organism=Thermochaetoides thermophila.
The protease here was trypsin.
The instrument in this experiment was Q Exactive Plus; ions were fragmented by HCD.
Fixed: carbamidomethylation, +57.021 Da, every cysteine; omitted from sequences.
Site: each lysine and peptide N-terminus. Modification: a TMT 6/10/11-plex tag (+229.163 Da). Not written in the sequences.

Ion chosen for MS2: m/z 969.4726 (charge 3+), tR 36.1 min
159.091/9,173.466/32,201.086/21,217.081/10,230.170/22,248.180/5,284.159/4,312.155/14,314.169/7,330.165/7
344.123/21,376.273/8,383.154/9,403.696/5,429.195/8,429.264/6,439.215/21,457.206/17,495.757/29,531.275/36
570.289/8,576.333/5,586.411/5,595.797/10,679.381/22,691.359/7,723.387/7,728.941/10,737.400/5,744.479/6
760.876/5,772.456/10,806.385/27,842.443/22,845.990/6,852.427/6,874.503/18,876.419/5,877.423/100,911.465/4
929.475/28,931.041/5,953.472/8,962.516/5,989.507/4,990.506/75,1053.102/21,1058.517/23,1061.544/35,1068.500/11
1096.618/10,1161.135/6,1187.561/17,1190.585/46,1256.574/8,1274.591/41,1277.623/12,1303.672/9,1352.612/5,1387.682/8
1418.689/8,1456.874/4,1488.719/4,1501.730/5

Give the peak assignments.
mz,ion
679.381,y4
842.443,y5
929.475,y6
1058.517,y7
1187.561,y8
1274.591,y9
1387.682,y10
1488.719,y11
429.264,b2
576.333,b3
691.359,b4
806.385,b5
877.423,b6
990.506,b7
1061.544,b8
1190.585,b9
1303.672,b10
1418.689,b11
911.465,y6-H2O
1256.574,y9-H2O
1501.730,b12-H2O
962.516,a7
201.086,internal AE
217.081,internal DT
312.155,internal LDT-H2O
314.169,internal IAE
330.165,internal LDT
429.195,internal AELD
723.387,internal SYKD
737.400,internal ESYK
230.170,whole tag

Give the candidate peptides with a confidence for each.
QAFDDAIAELDTLSEESYKDST
ID confidence: 98%

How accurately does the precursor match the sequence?
Since the calculated m/z is 969.4780, the error works out to -5.6 ppm.

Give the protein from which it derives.
Putative 14-3-3 protein (CTHT_0054410, G0SBQ5, Chaetomium thermophilum), residues 175 to 196.